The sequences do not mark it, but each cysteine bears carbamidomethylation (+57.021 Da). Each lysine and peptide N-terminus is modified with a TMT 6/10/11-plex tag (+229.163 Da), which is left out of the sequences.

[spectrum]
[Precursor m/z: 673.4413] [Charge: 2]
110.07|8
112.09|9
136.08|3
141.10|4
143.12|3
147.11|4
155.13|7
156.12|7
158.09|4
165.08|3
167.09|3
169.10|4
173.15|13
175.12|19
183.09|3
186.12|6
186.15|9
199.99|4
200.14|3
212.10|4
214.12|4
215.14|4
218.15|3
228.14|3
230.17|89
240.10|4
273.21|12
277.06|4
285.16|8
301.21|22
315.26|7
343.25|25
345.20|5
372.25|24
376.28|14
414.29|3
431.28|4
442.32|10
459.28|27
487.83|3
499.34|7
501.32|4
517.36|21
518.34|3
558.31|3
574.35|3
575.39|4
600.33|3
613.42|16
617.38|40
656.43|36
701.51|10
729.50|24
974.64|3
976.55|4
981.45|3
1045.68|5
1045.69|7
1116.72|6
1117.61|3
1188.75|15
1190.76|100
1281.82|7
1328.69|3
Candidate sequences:
1. AAKPSGK (confidence 95%)
Formula: C52[13C]12H111N12[15N]3O15; Matched intensity: 34%; From protein: C-terminal processing peptidase-3, periplasmic (ctp, Q0KET9); Organism: Cupriavidus necator; Order not fixed by the main ion series: P4-G6
Fragment assignments: {"230.17": "whole tag", "273.21": "a1", "301.21": "b1", "372.25": "b2", "376.28": "y1", "487.83": "y5++", "617.38": "y4", "701.51": "a3", "729.50": "b3", "974.64": "y5", "1045.68": "y6"}

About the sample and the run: The origin of the sample is Cupriavidus necator H16. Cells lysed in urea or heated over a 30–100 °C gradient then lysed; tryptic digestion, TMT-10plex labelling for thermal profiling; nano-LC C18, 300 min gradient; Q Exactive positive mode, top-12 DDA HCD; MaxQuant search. Sample conditions: strain: H16; material: cells. Cleavage enzyme: trypsin. Instrument of acquisition: Q Exactive. Fragment peaks have been charge-reduced to 1+ wherever their charge could be determined.